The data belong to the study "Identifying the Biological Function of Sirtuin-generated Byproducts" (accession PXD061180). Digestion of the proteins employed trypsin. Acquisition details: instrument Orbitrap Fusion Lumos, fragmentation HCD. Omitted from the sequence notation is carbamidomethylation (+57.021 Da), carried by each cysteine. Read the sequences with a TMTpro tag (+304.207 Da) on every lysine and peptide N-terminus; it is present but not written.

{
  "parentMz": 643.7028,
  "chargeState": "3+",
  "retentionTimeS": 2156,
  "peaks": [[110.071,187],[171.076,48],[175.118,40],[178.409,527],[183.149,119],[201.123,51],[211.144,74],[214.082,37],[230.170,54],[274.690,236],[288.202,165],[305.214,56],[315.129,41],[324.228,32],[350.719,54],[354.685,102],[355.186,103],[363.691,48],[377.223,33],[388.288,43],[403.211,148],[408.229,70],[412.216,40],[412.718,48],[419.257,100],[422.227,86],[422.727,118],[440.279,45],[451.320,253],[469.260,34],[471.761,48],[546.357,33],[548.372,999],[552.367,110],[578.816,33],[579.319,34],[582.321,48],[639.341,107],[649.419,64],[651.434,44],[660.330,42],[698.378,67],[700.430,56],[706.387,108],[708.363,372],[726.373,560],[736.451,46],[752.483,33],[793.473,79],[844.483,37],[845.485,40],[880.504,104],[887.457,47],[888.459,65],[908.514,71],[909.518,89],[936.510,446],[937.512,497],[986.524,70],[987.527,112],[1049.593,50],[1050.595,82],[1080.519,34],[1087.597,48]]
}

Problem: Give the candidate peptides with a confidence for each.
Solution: NYGSPLISGSTPK
ID confidence: almost certain, 99%

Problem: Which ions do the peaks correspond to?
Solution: 451.320 -> y1, 548.372 -> y2, 274.690 -> y2²⁺, 649.419 -> y3, 736.451 -> y4, 793.473 -> y5, 880.504 -> y6, 419.257 -> b1, 582.321 -> b2, 639.341 -> b3, 726.373 -> b4, 936.510 -> b6, 1049.593 -> b7, 708.363 -> b4-H2O, 698.378 -> a4, 908.514 -> a6, 183.149 -> int(PL-CO), 201.123 -> int(IS), 211.144 -> int(PL), 324.228 -> int(PLI), 305.214 -> intact tag, 937.512 -> b6 M+1

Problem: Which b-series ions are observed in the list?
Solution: b1, b2, b3, b4, b6 and b7.